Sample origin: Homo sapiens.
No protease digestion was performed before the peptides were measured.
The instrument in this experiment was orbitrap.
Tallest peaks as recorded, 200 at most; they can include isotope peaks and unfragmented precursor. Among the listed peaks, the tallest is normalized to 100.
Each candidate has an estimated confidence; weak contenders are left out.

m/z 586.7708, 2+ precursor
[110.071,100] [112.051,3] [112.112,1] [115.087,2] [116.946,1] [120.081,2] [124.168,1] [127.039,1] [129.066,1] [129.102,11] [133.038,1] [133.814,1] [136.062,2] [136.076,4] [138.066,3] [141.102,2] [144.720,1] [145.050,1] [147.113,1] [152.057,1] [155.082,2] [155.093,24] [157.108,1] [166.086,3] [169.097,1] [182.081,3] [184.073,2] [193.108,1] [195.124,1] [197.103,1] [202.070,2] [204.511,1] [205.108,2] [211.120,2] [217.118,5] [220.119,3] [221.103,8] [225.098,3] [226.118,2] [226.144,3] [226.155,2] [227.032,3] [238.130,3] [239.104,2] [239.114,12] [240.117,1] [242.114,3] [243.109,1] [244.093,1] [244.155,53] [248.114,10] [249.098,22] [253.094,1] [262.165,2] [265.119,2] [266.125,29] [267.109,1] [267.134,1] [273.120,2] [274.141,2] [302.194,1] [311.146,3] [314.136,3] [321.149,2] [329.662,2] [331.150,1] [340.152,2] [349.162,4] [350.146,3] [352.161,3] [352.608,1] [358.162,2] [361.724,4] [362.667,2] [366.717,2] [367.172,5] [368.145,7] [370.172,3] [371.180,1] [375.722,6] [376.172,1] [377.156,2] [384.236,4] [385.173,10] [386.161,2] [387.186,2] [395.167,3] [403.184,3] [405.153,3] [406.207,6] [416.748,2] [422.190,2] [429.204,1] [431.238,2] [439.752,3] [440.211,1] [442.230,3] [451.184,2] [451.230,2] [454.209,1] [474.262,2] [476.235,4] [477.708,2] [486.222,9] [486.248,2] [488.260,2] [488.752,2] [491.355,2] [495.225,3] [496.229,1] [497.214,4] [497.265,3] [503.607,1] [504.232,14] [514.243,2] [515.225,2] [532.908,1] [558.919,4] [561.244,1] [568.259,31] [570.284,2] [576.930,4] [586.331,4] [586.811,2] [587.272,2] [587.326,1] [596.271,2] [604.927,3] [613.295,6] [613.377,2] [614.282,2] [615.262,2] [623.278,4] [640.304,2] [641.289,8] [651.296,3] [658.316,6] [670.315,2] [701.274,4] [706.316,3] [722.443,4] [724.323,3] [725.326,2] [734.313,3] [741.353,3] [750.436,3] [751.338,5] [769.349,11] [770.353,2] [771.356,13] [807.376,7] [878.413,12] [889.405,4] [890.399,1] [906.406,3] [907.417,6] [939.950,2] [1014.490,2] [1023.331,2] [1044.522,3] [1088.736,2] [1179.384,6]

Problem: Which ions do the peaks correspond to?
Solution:
| m/z | ion |
|---|---|
| 166.086 | y1 |
| 267.134 | y2 |
| 907.417 | y7 |
| 454.209 | y7^2+ |
| 266.125 | b2 |
| 403.184 | b3 |
| 504.232 | b4 |
| 641.289 | b5 |
| 321.149 | b5^2+ |
| 769.349 | b6 |
| 906.406 | b7 |
| 514.243 | y4-H2O |
| 515.225 | y4-NH3 |
| 651.296 | y5-H2O |
| 889.405 | y7-H2O |
| 248.114 | b2-H2O |
| 249.098 | b2-NH3 |
| 386.161 | b3-NH3 |
| 486.222 | b4-H2O |
| 623.278 | b5-H2O |
| 751.338 | b6-H2O |
| 376.172 | b6-H2O^2+ |
| 495.225 | b8-H2O^2+ |
| 238.130 | a2 |
| 476.235 | a4 |
| 613.295 | a5 |
| 741.353 | a6 |
| 878.413 | a7 |
| 349.162 | int QHT-H2O |
| 367.172 | int QHT |
| 110.071 | imm(H) |
| 120.081 | imm(F) |
| 770.353 | b6 M+1 |

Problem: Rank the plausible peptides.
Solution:
1) HQHTHQHTF: 99%

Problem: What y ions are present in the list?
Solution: y1, y2 and y7.